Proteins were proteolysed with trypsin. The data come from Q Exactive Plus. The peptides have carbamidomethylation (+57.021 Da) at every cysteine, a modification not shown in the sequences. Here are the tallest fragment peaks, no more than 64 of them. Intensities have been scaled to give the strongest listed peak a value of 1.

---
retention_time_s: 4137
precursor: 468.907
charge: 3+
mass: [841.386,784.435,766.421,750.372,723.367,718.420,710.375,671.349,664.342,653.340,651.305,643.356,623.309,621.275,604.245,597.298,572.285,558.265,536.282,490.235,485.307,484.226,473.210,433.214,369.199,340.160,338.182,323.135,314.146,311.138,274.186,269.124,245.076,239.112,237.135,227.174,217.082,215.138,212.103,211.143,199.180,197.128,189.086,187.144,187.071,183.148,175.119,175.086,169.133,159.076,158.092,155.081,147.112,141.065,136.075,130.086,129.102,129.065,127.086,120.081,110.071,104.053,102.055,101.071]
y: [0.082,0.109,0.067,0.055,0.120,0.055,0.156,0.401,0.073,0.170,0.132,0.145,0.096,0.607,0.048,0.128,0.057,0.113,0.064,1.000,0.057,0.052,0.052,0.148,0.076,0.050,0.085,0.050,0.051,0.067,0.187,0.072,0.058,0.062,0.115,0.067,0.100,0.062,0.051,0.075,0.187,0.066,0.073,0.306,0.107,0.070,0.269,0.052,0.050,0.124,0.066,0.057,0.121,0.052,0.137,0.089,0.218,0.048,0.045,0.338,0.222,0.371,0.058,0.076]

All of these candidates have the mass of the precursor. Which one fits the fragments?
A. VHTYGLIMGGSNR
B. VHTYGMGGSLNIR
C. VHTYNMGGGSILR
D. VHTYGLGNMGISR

Answer: A
Matches among the b and y ions: 10 for A, 4 for B, 3 for C and 6 for D.

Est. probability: 99%
Assigned peaks:
| m/z | ion |
|---|---|
| 175.119 | y1 |
| 433.214 | y4 |
| 490.235 | y5 |
| 621.275 | y6 |
| 311.138 | y6++ |
| 237.135 | b2 |
| 338.182 | b3 |
| 558.265 | b5 |
| 671.349 | b6 |
| 784.435 | b7 |
| 158.092 | y1-NH3 |
| 473.210 | y5-NH3 |
| 604.245 | y6-NH3 |
| 653.340 | b6-H2O |
| 766.421 | b7-H2O |
| 643.356 | a6 |
| 199.180 | internal LI-CO |
| 227.174 | internal LI |
| 239.112 | internal HT |
| 104.053 | imm M |
| 110.071 | imm H |
| 136.075 | imm Y |